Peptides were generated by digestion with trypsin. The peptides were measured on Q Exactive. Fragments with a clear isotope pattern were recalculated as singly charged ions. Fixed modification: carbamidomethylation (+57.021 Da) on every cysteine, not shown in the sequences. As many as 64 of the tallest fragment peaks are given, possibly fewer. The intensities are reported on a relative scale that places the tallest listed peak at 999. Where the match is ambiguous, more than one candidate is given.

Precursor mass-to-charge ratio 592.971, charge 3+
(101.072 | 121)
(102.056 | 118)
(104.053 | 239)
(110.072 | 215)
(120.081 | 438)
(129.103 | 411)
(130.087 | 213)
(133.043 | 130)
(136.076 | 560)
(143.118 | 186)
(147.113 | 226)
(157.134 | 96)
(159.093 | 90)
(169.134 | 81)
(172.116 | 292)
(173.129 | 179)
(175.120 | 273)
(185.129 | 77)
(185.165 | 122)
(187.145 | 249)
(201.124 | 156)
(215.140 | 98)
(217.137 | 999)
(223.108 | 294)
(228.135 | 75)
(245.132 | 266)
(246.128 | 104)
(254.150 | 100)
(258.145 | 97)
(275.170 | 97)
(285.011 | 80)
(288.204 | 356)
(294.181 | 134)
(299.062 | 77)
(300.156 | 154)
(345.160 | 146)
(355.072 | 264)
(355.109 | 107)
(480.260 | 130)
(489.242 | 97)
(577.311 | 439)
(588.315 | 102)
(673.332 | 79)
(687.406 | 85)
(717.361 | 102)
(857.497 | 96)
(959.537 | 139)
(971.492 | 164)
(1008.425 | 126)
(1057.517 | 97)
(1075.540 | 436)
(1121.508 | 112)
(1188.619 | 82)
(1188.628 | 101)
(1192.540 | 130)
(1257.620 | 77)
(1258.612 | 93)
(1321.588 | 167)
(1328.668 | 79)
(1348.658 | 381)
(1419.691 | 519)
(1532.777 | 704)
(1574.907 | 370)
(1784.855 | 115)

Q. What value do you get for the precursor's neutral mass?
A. 1775.891 Da, calculated as (m/z − 1.00728) × 3.

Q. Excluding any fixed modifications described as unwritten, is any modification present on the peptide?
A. No, nothing to report.

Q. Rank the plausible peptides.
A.
1. MILACIGVTREEEQK 99%

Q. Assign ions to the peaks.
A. imm(Q) at 101.072 | imm(E) at 102.056 | imm(M) at 104.053 | y1-H2O at 129.103 | y1-NH3 at 130.087 | imm(C(cam)) at 133.043 | y1 at 147.113 | a2 at 217.137 | b2 at 245.132 | y2-NH3 at 258.145 | y2 at 275.170 | internal LAC at 345.160 | y9 at 1075.540 | y10 at 1188.619 | y11 at 1348.658 | y12 at 1419.691 | y13 at 1532.777